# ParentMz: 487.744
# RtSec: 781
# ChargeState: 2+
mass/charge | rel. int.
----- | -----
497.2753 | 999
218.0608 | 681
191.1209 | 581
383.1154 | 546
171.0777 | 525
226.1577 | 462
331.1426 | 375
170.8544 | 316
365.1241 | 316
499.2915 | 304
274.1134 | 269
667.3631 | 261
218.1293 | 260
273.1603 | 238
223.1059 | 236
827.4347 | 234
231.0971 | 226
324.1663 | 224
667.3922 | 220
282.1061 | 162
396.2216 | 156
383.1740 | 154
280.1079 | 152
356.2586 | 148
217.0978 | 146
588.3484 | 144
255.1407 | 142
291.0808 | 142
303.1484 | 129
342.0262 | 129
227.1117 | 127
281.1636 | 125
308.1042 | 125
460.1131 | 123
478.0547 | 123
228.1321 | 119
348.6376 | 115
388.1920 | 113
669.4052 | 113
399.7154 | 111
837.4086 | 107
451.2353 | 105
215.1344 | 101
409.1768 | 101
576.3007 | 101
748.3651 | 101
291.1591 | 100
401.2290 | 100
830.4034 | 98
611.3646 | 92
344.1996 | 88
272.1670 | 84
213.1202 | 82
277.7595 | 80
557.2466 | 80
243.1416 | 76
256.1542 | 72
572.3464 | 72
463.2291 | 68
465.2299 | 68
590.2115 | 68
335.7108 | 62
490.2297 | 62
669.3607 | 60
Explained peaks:
y2 +PR 272.1670
y4 +PQ 497.2753
y6 +GL 667.3922
y7 +C[Carbamidomethyl] 827.4347
b2 +FC[Carbamidomethyl] 308.1042
b3 +G 365.1241
y2-NH3 255.1407
b5-H2O 557.2466
a2 280.1079
ID: FC[Carbamidomethyl]GLPQPR (fairly confident, 95%)
PTMs: carbamidomethylation on C2
Theoretical neutral mass: 973.4804 Da
Matched intensity: 19%
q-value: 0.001
Observed mass: 973.473 Da
Residues the ladder does not order: P5-Q6, P7-R8

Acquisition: The proteins had been digested by trypsin.